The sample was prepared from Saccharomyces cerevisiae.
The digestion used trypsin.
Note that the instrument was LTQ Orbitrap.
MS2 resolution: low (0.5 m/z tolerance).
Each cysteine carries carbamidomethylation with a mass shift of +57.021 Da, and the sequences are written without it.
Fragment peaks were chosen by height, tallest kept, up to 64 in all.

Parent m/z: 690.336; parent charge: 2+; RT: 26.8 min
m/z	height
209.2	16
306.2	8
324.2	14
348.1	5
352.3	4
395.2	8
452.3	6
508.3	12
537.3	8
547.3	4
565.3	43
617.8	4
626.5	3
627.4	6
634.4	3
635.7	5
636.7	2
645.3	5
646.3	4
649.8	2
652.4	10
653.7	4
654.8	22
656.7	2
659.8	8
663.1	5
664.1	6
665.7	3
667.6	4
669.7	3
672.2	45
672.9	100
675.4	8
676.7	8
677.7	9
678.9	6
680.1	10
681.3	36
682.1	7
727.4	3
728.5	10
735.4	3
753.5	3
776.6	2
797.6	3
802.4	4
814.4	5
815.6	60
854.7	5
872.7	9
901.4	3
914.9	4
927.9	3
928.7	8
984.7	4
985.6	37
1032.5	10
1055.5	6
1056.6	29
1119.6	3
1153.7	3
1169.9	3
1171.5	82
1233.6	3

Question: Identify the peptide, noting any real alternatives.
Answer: AHDAGISTLCSNK[Label:13C(6)] [99%]

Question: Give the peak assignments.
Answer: 209.2 b(2) | 306.2 b(3)-H2O | 324.2 b(3) | 395.2 b(4) | 452.3 b(5) | 537.3 a(6) | 547.3 b(6)-H2O | 565.3 b(6) | 627.4 y(5) | 634.4 b(7)-H2O | 652.4 b(7) | 654.8 y(12) 2+ | 681.3 precursor-H2O 2+ | 728.5 y(6) | 735.4 b(8)-H2O | 753.5 b(8) | 815.6 y(7) | 985.6 y(9) | 1056.6 y(10) | 1153.7 y(11)-H2O | 1171.5 y(11)

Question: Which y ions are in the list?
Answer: y5, y6, y7, y9, y10, y11 and y12.

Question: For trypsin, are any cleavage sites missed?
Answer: None.

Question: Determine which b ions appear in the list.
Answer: b2, b3, b4, b5, b6, b7 and b8.

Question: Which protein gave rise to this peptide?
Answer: Periodic tryptophan protein 1 (PWP1, P21304), residues 420 to 432.